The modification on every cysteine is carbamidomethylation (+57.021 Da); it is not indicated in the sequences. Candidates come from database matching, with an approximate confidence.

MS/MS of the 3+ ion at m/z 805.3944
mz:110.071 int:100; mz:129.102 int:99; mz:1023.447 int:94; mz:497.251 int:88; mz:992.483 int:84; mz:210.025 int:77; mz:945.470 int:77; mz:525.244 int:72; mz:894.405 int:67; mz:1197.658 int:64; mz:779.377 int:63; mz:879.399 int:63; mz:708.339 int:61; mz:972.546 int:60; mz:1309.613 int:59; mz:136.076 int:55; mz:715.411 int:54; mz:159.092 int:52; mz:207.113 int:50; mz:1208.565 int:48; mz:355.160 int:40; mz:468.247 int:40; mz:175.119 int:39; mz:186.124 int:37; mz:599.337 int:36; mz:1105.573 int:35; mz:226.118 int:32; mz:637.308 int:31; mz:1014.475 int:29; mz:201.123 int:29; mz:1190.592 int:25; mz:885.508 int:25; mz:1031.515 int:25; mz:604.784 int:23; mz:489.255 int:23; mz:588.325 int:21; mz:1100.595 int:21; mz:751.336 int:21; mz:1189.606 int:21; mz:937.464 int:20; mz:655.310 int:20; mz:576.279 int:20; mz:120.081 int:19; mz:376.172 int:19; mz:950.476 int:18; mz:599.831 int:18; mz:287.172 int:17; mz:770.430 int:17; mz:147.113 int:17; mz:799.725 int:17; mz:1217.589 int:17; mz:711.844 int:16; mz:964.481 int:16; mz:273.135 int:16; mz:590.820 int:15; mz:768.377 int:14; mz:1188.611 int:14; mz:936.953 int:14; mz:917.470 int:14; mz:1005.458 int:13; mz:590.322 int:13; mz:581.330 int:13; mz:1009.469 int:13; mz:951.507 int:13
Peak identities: y1 (175.119), y5 (637.308), y6 (708.339), y7 (779.377), y8 (894.405), y9 (1023.447), y10^2 (576.279), y11 (1208.565), y11^2 (604.784), y12 (1309.613), y12^2 (655.310), y13^2 (711.844), y17^2 (945.470), b4 (525.244), b6 (751.336), b6^2 (376.172), b7 (879.399), b8 (992.483), b9 (1105.573), y17-NH3^2 (936.953), b2-H2O (207.113), b10-H2O (1188.611), b17-H2O^2 (937.464), a4 (497.251), parent-NH3^3 (799.725), GK internal (186.124), TGK internal (287.172), PEQ internal (355.160), PEQL internal (468.247), PEQLI internal (581.330), H immonium (110.071), Y immonium (136.076), b10-H2O 13C (1189.606)
Proposed peptide: (pyro)-QLYHPEQLITGKEDAANNYAR 0.99
Mods: cyclisation to pyroglutamate on the N-terminus
Formula: C106H160N30O35
Theoretical neutral mass: 2413.1662 Da
Mass error: -2.0 ppm
Share of listed intensity explained: 61%
Observed mass: 2413.161 Da
Likely interfering peptide: THHLVTVEGGWPQSGIGAEIVAR [z=3] - b4 (489.255), b5 (588.325), y7 (715.411), y9 (885.508), y10 (972.546), y12 (1197.658)

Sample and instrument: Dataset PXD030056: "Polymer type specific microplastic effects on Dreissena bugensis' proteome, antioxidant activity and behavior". Taxonomy: Dreissena rostriformis bugensis. Experimental condition: material: digestive gland. Proteolysis: trypsin. Note that the instrument was Q Exactive HF-X.